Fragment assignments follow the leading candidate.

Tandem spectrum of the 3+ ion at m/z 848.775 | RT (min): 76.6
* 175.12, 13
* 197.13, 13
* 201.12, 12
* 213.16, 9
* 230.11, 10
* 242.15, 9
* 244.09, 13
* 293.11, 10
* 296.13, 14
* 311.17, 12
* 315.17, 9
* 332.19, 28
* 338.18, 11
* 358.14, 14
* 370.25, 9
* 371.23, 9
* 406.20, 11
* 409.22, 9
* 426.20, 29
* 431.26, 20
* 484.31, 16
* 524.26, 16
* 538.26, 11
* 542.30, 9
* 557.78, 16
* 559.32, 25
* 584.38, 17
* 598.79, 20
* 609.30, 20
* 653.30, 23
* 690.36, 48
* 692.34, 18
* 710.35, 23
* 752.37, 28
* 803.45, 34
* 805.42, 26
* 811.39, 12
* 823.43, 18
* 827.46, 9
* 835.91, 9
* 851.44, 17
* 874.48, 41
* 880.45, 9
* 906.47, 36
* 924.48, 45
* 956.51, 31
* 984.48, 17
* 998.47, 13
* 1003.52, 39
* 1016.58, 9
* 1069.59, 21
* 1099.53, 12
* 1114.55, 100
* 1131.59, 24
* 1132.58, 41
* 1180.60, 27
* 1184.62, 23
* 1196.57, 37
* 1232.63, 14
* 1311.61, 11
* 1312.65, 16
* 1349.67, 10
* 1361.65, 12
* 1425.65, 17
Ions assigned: 332.19 y3, 431.26 y4, 559.32 y5, 690.36 y6, 803.45 y7, 874.48 y8, 1003.52 y9, 1131.59 y10, 1232.63 y11, 370.25 b3, 584.38 b5, 827.46 b7, 956.51 b8, 1069.59 b9, 1184.62 b10, 835.91 b14++, 201.12 y2-NH3, 315.17 y3-NH3, 542.30 y5-NH3, 1114.55 y10-NH3, 557.78 y10-NH3++, 984.48 b17-H2O++, 230.11 internal-QT, 242.15 internal-IQ, 244.09 internal-EN
Best match: KIQTIENELDQTQEALMQVNAK (0.99)
PTMs: none | Elemental formula: C107H182N30O39S | Explained intensity: 46% | Bonds covered: 15 of 21 | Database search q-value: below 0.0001

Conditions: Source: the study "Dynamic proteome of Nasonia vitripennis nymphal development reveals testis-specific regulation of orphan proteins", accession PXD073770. The analysed material came from Nasonia vitripennis. The protease used was trypsin. The peptides were measured on Q Exactive HF.